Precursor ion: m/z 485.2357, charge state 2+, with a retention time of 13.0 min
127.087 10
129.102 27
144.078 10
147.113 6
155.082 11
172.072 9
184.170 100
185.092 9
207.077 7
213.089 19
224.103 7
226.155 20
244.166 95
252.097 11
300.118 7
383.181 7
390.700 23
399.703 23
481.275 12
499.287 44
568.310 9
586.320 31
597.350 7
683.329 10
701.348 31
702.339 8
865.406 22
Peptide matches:
#1 NGPDSPGTPK, high
Modified residues: none | Formula: C40H64N12O16 | Calculated mass: 968.4563 Da | Bonds covered: 6 of 9 | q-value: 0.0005 | Observed mass: 968.457 Da
Matched peaks: [(127.09, "GP-CO internal"), (129.10, "y1-H2O"), (144.08, "a2"), (147.11, "y1"), (155.08, "GP internal"), (172.07, "b2"), (185.09, "SP internal"), (213.09, "PD internal"), (226.16, "y2-H2O"), (244.17, "y2"), (252.10, "b3-NH3"), (300.12, "PDS internal"), (390.70, "y8-H2O^2"), (399.70, "y8^2"), (481.28, "y5-H2O"), (499.29, "y5"), (568.31, "y6-H2O"), (586.32, "y6"), (701.35, "y7")]

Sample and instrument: The sample: material: resting conidia. Peptides were produced with trypsin as the protease. MS used: Q Exactive.